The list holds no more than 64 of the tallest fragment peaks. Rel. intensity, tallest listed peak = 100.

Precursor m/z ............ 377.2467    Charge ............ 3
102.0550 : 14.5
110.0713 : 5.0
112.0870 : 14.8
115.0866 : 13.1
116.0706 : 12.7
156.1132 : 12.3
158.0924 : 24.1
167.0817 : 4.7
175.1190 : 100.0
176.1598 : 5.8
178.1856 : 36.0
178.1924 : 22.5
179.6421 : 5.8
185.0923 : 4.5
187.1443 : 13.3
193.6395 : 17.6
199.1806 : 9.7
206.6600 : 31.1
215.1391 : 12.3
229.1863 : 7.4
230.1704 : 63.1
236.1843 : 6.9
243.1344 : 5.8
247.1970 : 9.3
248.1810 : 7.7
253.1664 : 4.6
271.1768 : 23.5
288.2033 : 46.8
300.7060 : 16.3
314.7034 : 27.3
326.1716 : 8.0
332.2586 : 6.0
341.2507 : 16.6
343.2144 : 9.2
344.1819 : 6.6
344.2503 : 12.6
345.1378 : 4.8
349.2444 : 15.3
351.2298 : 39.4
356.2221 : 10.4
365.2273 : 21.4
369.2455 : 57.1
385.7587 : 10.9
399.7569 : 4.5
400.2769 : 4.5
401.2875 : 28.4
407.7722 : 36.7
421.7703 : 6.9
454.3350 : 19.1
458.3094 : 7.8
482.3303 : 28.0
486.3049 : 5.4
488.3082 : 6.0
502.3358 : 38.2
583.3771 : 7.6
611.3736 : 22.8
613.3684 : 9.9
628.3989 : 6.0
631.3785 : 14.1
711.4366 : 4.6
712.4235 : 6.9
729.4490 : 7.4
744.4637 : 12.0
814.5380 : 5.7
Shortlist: unassigned
Measured neutral mass: 1128.718 Da

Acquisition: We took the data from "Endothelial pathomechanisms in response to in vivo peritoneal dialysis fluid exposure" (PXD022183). The sample is from Homo sapiens. Protein cleavage by trypsin. MS/MS on Q Exactive, fragmentation by HCD.